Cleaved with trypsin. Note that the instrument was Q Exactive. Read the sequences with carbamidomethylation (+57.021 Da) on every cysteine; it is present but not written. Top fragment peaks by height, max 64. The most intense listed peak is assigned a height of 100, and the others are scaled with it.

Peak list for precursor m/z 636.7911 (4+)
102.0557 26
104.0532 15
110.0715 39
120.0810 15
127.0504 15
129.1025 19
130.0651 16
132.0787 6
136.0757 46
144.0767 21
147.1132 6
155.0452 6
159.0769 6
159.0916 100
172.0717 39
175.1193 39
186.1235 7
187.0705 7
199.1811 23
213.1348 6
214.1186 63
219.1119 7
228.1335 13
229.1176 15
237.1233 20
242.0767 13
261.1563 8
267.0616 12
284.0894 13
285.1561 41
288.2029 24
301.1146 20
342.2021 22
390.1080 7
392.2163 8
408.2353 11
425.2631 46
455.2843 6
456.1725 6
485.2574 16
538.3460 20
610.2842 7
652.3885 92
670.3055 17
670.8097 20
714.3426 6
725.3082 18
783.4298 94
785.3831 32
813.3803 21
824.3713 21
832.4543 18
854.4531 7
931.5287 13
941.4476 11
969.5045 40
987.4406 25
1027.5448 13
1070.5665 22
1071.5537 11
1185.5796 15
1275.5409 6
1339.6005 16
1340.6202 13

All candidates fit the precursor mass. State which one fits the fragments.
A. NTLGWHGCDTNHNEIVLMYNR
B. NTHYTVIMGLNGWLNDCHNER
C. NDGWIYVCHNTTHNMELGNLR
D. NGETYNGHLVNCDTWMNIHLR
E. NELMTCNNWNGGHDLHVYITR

Pick D, NGETYNGHLVNCDTWMNIHLR. Matched b and y ions stand at 1 for A, 2 for B, 2 for C, 13 for D and 1 for E.

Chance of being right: 0.99
Interpreted peaks:
102.0557	immonium E
104.0532	immonium M
110.0715	immonium H
136.0757	immonium Y
144.0767	a2
155.0452	b2-NH3
159.0769	internal-GE-CO
159.0916	immonium W
172.0717	b2
175.1193	y1
186.1235	internal-VN-CO
187.0705	internal-GE
213.1348	y3²⁺
214.1186	internal-VN
228.1335	internal-NI
284.0894	b3-NH3
288.2029	y2
301.1146	b3
390.1080	internal-NCD
392.2163	y6²⁺
408.2353	y3-NH3
425.2631	y3
485.2574	y7²⁺
538.3460	y4
652.3885	y5
783.4298	y6
969.5045	y7
1185.5796	y9